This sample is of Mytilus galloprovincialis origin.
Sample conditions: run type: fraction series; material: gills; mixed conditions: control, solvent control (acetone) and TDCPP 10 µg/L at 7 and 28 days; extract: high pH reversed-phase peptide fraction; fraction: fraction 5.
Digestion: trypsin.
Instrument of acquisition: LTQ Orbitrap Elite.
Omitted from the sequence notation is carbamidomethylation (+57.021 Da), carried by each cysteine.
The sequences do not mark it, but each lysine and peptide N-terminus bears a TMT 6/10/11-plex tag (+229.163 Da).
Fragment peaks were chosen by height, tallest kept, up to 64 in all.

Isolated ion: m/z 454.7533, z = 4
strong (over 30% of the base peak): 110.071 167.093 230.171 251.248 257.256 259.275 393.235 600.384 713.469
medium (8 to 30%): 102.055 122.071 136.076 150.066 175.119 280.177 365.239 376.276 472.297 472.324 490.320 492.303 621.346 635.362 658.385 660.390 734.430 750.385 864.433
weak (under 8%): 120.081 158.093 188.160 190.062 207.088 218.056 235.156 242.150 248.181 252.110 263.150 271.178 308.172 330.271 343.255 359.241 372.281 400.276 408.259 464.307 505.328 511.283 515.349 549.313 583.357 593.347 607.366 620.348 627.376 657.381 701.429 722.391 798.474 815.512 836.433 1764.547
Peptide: YVEENHPWKR
Chance of being right: 0.99
Mods: only the fixed ones; Chemical formula: C78[13C]8H128N20[15N]2O21; Monoisotopic mass: 1814.9833 Da; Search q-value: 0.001; Measured neutral mass: 1814.984 Da; Order taken from the database: P7-K9
Identified fragments:
y1	175.119
y4	815.512
y4²⁺	408.259
b1	393.235
b2	492.303
b3	621.346
b4	750.385
b5	864.433
y1-NH3	158.093
y2-NH3	515.349
y3-NH3	701.429
a1	365.239
a2	464.307
a3	593.347
a4	722.391
a5	836.433
immonium E	102.055
immonium H	110.071
immonium Y	136.076
tag ion	230.171